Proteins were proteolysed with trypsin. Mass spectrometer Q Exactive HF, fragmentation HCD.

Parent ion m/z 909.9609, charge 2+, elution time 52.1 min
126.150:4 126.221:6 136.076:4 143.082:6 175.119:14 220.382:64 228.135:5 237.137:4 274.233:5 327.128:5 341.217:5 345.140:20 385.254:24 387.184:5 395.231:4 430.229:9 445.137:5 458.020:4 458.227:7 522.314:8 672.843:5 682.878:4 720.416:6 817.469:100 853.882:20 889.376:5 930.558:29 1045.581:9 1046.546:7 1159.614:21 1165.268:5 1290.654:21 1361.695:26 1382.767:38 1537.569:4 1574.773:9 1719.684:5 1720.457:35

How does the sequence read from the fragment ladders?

Taking the precursor at m/z 909.9609 with its charge of 2+, we get a neutral mass of 1817.907 Da.

Reading from the C-terminal end, the y series starts at water plus a proton (19.018):
y1 175.119: +156.101 = R
y3 385.254: +210.135 = a gap that fits L/I + P (order open)
y4 522.314: +137.060 = H
y6 720.416: +198.102 = a gap that fits P + T (order open)
y7 817.469: +97.053 = P
y8 930.558: +113.089 = L/I
y9 1045.581: +115.023 = D
y10 1159.614: +114.033 = N
y11 1290.654: +131.040 = M
y12 1361.695: +71.041 = A
MH+ minus the last y ion: 457.22 = a stretch of undetermined residues

b series, reading in from the N-terminus, initial value a proton (1.007):
b2 143.082: +142.075 = maybe A + A
b4 345.140: +202.058 = a gap that fits A + M, or D + S (order open)
b5 458.227: +113.087 = L/I
b? 889.376: +431.149 = a stretch of undetermined residues

Result: [gap 142.075][gap 202.058]LAMNDLP[gap 198.102]H[gap 210.135]R, incomplete where a mass is shown. L is written for L/I.

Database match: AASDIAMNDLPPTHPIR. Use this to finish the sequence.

142.075 = AA (calculated 142.074)
202.058 = SD (calculated 202.059)
198.102 = PT (calculated 198.100)
210.135 = PI (calculated 210.137)
Total: 1817.909 Da calculated, 1817.907 Da from the precursor.

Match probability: 99%
Matched peaks: 175.119 = y1, 385.254 = y3, 522.314 = y4, 720.416 = y6, 817.469 = y7, 930.558 = y8, 1045.581 = y9, 1159.614 = y10, 1290.654 = y11, 1361.695 = y12, 143.082 = b2, 345.140 = b4, 458.227 = b5, 889.376 = b9, 672.843 = y12-NH3²⁺, 327.128 = b4-H2O, 430.229 = a5